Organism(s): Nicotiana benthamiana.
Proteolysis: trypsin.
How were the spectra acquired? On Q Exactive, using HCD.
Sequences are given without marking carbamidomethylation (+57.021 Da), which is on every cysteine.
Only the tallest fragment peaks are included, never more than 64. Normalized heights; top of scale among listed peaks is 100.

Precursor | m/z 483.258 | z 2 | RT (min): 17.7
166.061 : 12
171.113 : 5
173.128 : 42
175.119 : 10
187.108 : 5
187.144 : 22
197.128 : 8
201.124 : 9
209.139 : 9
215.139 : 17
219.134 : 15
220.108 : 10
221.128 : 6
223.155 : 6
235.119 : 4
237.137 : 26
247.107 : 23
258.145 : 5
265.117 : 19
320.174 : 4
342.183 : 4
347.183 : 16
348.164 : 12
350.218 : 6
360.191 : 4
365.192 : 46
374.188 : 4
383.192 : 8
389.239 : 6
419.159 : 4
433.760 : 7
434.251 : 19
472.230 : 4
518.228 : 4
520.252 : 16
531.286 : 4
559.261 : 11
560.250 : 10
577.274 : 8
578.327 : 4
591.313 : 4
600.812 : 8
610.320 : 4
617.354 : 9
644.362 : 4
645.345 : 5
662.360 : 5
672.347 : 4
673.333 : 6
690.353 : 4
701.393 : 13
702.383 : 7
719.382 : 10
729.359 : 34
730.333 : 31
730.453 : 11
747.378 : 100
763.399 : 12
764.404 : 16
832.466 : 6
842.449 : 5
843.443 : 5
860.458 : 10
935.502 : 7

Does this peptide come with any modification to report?
None to report.

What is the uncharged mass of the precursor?
Result 964.501 Da; calc: (m/z − 1.00728) × 2.

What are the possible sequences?
QVHPDIGIS
ID confidence: firm

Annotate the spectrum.
201.124 (y2-H2O+), 219.134 (y2+), 258.145 (y3-H2O+), 347.183 (b3-H2O+), 348.164 (b3-NH3+), 365.192 (b3+), 374.188 (b7++), 383.192 (internal-PDIG), 389.239 (y4+), 559.261 (b5-H2O+), 560.250 (b5-NH3+), 577.274 (b5+), 662.360 (a6+), 672.347 (b6-H2O+), 673.333 (b6-NH3+), 690.353 (b6+), 719.382 (a7+), 729.359 (b7-H2O+), 747.378 (b7+), 832.466 (a8+), 842.449 (b8-H2O+), 843.443 (b8-NH3+), 860.458 (b8+)

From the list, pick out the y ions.
y2 and y4.

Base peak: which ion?
The ion b7+ accounts for m/z 747.378: the first 7 residues (QVHPDIG), charge 1+.